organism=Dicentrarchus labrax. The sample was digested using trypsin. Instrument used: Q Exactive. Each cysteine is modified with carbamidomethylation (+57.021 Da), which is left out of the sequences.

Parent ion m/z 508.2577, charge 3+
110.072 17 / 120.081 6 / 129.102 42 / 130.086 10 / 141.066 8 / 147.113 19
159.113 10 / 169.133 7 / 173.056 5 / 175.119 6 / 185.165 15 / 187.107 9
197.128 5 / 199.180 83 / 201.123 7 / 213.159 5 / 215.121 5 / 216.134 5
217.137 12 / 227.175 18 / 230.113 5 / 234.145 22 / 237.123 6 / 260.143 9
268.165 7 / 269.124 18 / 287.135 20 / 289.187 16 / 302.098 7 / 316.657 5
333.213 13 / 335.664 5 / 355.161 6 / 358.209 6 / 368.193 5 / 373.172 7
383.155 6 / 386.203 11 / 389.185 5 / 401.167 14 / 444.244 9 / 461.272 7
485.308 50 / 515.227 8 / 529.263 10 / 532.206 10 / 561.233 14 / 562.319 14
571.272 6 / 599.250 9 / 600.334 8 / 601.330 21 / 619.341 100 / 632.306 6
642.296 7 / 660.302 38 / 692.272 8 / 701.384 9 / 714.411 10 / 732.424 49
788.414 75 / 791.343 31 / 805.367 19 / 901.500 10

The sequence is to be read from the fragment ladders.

The precursor ion (m/z 508.2577, charge 3+) has a neutral mass of 1521.751 Da.

y series read C-terminus first; origin at water plus a proton (19.018):
y1 147.113: +128.095 = K
y2 234.145: +87.032 = S
y3 333.213: +99.068 = V
y4 461.272: +128.059 = Q
y5 562.319: +101.047 = T
y6 619.341: +57.022 = G
y7 732.424: +113.083 = L/I
MH+ exceeds the last y ion by 790.33, corresponding to residues left unassigned

b series read N-terminus first; origin at a proton (1.007):
b2 260.143: +259.136 = a gap that fits K + M (order open)
b3 389.185: +129.042 = E
b5 561.233: +172.048 = a gap that fits D + G (order open)
b6 660.302: +99.069 = V
b7 791.343: +131.041 = M

Reading, N- to C-terminus: (259.136 Da)E(172.048 Da)VMLGTQVSK (unresolved stretches are given as masses). Each L may be isoleucine.

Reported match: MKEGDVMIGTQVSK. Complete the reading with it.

Gap 259.136 -> MK (259.135)
Gap 172.048 -> GD (172.048)
The whole peptide comes to 1521.753 Da, against 1521.751 measured.

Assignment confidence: 0.99
Fragment ions: 619.341 y6, 732.424 y7, 129.102 y1-H2O, 660.302 b6, 791.343 b7, 234.145 y2, 601.330 y6-H2O, 287.135 internal GTQ, 147.113 y1, 269.124 internal GTQ-H2O, 562.319 y5, 561.233 b5, 401.167 internal EGDV, 333.213 y3, 386.203 internal GTQV, 714.411 y7-H2O, 130.086 y1-NH3, 444.244 y4-NH3, 260.143 b2, 642.296 b6-H2O, 461.272 y4, 302.098 internal EGD, 632.306 a6, 389.185 b3, 216.134 y2-H2O
Looks chimeric with: LLSTDPVAAK/2 at m/z 507.80, with 227.175 b2, 289.187 y3, 485.308 y5, 600.334 y6, 701.384 y7, 788.414 y8, 901.500 y9